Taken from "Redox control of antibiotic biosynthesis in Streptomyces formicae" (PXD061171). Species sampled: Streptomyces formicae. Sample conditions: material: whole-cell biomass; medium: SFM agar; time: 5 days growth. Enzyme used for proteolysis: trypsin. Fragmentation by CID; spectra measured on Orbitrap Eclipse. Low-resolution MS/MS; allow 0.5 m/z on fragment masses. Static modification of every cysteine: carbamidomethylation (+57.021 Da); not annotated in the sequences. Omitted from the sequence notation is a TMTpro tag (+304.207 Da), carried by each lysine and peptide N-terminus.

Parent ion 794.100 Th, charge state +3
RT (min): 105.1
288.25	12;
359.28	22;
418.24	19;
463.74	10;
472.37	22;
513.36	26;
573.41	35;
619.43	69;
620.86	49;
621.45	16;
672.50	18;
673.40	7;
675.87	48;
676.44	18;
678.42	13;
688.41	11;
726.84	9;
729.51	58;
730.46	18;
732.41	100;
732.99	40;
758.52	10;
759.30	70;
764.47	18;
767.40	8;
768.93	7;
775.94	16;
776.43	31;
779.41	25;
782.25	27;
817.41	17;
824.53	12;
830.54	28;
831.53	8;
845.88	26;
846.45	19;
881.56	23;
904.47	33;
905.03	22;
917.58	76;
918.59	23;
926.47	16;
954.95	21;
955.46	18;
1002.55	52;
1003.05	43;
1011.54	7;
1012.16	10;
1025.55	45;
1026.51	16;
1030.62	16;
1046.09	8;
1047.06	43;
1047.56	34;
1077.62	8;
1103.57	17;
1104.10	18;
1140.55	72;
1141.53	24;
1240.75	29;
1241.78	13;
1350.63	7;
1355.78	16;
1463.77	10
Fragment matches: y2 = 288.25, y3 = 359.28, y4 = 472.37, y5 = 573.41, y6 = 672.50, y7 = 729.51, y8 = 830.54, y9 = 917.58, y10 = 1030.62, y12 = 1240.75, y12²⁺ = 620.86, y13 = 1355.78, y13²⁺ = 678.42, y16²⁺ = 881.56, b4 = 619.43, b5 = 779.41, b6 = 926.47, b6²⁺ = 463.74, b7 = 1025.55, b7²⁺ = 513.36, b8 = 1140.55, b10 = 1350.63, b10²⁺ = 675.87, b11 = 1463.77, b11²⁺ = 732.41, b12²⁺ = 775.94, b15²⁺ = 904.47, b16²⁺ = 954.95, b17²⁺ = 1011.54, b18²⁺ = 1047.06, b19²⁺ = 1103.57, b13-H2O²⁺ = 817.41, b17-H2O²⁺ = 1002.55, y6 13C = 673.40, y7 13C = 730.46, y8 13C = 831.53, y9 13C = 918.59, b7 13C = 1026.51, b8 13C = 1141.53, y12 13C = 1241.78
ID: GDAACFVDPLLSTGVTLALR [confident]
Modified residues: only the fixed ones | Elemental formula: C99[13C]7H175N25[15N]2O32S | Calculated mass: 2379.2793 Da | Matched intensity: 70% | Bonds covered: 15 of 19 | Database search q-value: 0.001 | Protein: FAD-binding protein (KY5_6674, A0A291QJE3) | Protein positions: 294-313 | Protein's organism: Streptomyces formicae | Neutral mass: 2379.278 Da | Specificity: one end was not made by the enzyme | Residues the ladder does not order: G1-A4, P9-L10